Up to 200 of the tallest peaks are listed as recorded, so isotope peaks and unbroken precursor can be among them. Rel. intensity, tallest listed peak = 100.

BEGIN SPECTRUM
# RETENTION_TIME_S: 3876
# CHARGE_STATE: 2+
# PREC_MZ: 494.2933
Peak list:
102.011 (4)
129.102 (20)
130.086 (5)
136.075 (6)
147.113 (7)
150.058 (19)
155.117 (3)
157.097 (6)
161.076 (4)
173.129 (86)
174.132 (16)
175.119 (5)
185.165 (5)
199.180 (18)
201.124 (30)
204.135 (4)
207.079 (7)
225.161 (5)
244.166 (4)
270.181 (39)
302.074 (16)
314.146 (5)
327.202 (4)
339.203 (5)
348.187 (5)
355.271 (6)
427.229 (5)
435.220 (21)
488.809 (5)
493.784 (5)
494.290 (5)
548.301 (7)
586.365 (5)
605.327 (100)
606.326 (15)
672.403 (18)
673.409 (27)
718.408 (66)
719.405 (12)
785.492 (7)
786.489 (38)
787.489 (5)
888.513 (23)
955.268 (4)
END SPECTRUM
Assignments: 147.113: y1, 204.135: y2, 348.187: y4, 435.220: y5, 548.301: y6, 605.327: y7, 718.408: y8, 888.513: y10, 157.097: b2, 270.181: b3, 130.086: y1-NH3, 129.102: a2, 173.129: int(LS-CO), 201.124: int(LS), 174.132: int(LS-CO) isotope, 606.326: y7 isotope, 719.405: y8 isotope
Candidate sequences:
* VGIIGLSGSGK	99%
Modifications: none
Molecular formula: C43H78N12O14
Error: -4.0 ppm
Bond coverage: 9 of 10
Source protein: Thiol reductant ABC exporter subunit CydD (BSQ49_11265, A0A3S6QRL0)
Taxon: Liquorilactobacillus hordei
Stretches of unproven order: G8-S9

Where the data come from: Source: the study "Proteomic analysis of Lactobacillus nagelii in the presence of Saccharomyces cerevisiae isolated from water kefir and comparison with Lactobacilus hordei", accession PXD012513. Protein cleavage by trypsin. MS instrument: Q Exactive HF | fragmentation: HCD.